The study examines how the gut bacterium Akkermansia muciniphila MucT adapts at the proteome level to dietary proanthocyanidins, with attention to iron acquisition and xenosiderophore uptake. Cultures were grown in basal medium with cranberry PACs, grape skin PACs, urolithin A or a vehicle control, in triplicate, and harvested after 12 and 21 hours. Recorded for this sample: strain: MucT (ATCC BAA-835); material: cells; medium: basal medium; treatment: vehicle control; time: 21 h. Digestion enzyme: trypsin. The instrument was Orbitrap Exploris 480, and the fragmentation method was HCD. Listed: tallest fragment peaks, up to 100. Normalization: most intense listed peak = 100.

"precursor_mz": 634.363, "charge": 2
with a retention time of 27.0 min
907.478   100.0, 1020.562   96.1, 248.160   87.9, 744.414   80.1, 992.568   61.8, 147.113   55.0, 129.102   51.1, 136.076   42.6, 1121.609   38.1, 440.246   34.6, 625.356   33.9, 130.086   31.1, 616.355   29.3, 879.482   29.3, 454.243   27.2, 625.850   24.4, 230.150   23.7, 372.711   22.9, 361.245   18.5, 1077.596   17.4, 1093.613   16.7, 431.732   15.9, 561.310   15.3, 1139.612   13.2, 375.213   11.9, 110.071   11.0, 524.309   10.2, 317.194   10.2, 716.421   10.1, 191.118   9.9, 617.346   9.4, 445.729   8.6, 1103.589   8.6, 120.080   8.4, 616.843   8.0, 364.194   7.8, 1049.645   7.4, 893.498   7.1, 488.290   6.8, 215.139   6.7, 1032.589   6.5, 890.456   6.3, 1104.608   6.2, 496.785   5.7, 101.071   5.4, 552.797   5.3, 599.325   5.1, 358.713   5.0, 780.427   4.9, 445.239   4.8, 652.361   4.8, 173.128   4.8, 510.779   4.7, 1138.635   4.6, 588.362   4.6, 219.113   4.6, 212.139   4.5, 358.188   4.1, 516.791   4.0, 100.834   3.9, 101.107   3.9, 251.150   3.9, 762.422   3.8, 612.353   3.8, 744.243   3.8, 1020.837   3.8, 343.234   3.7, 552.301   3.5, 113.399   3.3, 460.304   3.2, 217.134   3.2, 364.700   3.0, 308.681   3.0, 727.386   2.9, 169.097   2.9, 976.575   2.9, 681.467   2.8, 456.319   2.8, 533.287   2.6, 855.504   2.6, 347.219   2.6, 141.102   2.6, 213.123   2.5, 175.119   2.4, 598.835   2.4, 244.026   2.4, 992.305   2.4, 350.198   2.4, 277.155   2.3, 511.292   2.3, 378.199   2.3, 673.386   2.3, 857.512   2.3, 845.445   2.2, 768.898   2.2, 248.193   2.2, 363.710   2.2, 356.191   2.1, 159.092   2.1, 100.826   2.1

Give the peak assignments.
  147.113 y1+
  248.160 y2+
  361.245 y3+
  524.309 y4+
  652.361 y5+
  780.427 y6+
  219.113 b2+
  375.213 b3+
  616.355 b5+
  308.681 b5++
  744.414 b6+
  372.711 b6++
  907.478 b7+
  454.243 b7++
  1020.562 b8+
  510.779 b8++
  1121.609 b9+
  561.310 b9++
  129.102 y1-H2O+
  130.086 y1-NH3+
  230.150 y2-H2O+
  343.234 y3-H2O+
  762.422 y6-H2O+
  1032.589 y8-NH3+
  516.791 y8-NH3++
  358.188 b3-NH3+
  599.325 b5-NH3+
  727.386 b6-NH3+
  364.194 b6-NH3++
  890.456 b7-NH3+
  445.239 b7-H2O++
  445.729 b7-NH3++
  1103.589 b9-H2O+
  552.301 b9-H2O++
  552.797 b9-NH3++
  191.118 a2+
  347.219 a3+
  588.362 a5+
  716.421 a6+
  879.482 a7+
  992.568 a8+
  1093.613 a9+
  625.356 precursor-H2O++
  625.850 precursor-NH3++
  215.139 int LT
  277.155 int YL
  378.199 int YLT
  101.071 immonium Q
  101.107 immonium K
  120.080 immonium F
  136.076 immonium Y

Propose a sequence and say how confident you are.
{"AFRLQQYLTK": "almost certain, 99%"}

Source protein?
Polyphosphate kinase (ppk, B2UQN5), residues 663 to 672.

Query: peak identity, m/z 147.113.
Identity of m/z 147.113: y1+ - the last residue (K), charge 1+.